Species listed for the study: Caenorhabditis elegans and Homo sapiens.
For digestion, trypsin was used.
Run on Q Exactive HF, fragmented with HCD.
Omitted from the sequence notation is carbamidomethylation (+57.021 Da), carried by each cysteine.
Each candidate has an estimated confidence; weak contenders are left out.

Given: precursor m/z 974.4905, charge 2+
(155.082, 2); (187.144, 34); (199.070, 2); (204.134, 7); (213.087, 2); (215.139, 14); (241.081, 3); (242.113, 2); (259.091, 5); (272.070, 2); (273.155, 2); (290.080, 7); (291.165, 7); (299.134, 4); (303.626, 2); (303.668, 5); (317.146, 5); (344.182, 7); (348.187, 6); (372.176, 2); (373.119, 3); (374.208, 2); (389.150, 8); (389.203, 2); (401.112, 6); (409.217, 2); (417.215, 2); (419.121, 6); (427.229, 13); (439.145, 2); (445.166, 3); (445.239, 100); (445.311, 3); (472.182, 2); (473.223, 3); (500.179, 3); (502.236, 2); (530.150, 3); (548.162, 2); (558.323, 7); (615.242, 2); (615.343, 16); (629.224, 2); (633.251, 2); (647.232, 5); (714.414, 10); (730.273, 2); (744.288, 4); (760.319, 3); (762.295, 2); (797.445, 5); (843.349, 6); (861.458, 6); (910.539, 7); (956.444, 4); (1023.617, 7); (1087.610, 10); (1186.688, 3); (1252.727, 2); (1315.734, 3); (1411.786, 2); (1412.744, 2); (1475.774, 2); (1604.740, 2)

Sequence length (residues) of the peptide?
Peptide length = 18 residues.

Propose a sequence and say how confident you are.
TIEECEVILM(+15.99)VGLPGSGK, confident

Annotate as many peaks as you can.
ion	m/z
y5	445.239
a2	187.144
y7	615.343
b2	215.139
y5-H2O	427.229
y8	714.414
y11	1087.610
internal-CEV	389.150
y10-CH4SO	910.539
internal-EC	290.080
y6	558.323
b3	344.182
y11-CH4SO	1023.617
y3	291.165
y2	204.134
y9	861.458
internal-EEC	419.121
b7-H2O	843.349
internal-EEC-H2O	401.112
y4	348.187
internal-EE	259.091
y9-CH4SO	797.445
internal-PGSG	299.134
b6-H2O	744.288
b8-H2O	956.444
internal-EE-H2O	241.081
y12	1186.688
y13	1315.734
b4	473.223
internal-PG	155.082
y3-H2O	273.155
internal-EC-H2O	272.070
b6	762.295
y14	1475.774
b5-H2O	615.242
internal-PGS	242.113
internal-EECE	548.162
internal-ILM(+15.99)	374.208
internal-CEVI	502.236
internal-IEE	372.176
internal-LM(+15.99)VG	417.215
b5	633.251

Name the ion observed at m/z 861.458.
For m/z 861.458, the assignment is y9: the last 9 residues (MVGLPGSGK), charge 1+.

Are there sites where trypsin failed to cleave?
None present.

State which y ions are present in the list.
y2, y3, y4, y5, y6, y7, y8, y9, y11, y12, y13 and y14.